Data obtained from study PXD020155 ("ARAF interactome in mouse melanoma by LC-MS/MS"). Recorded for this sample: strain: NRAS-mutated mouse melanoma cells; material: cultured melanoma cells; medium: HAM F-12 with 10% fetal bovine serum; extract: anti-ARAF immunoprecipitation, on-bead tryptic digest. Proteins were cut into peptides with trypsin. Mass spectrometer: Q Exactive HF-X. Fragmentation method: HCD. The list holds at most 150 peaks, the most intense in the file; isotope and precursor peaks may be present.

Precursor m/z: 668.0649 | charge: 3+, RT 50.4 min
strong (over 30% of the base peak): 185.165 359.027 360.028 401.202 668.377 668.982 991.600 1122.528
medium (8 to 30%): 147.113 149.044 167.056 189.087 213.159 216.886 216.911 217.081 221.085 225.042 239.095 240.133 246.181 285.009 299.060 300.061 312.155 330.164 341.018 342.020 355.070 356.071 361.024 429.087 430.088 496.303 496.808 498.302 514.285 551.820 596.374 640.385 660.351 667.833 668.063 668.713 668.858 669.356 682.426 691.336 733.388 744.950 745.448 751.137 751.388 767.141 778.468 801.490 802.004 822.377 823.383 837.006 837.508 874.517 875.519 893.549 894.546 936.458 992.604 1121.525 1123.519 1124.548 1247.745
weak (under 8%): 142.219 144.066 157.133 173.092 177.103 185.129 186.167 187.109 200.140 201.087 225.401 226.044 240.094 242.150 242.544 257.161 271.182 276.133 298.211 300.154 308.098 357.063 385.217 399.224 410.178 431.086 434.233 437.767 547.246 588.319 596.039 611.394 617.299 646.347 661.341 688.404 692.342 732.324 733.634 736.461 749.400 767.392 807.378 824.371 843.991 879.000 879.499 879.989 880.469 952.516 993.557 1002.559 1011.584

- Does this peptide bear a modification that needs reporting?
  No modification to report.

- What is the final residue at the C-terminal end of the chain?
  The residue is valine (V).

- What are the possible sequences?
  DTLALLQKQPPQRPVAKV
Match probability: 99%

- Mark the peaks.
  189.087 a2 | 217.081 b2 | 246.181 y2 | 298.211 internal LAL | 312.155 b3-H2O | 330.164 b3 | 385.217 internal QKQ | 401.202 b4 | 496.303 y9²⁺ | 496.808 y9²⁺+i | 498.302 internal LQKQ | 514.285 b5 | 551.820 y10-NH3²⁺ | 596.039 y16³⁺ | 596.374 y16³⁺+i | 668.063 p³⁺ | 688.404 y12²⁺ | 744.950 y13²⁺ | 745.448 y13²⁺+i | 801.490 y14²⁺ | 837.006 y15²⁺ | 837.508 y15²⁺+i | 879.000 b16²⁺ | 879.499 b16²⁺+i | 893.549 y16²⁺ | 894.546 y8 | 991.600 y9 | 992.604 y9+i | 993.557 b9-H2O | 1011.584 b9 | 1247.745 y11
Probably co-isolated: LVGEIMQETGTR (2+, m/z 667.34): 213.159 b2 | 399.224 b4 | 434.233 y4 | 691.336 y6 | 822.377 y7 | 1121.525 y10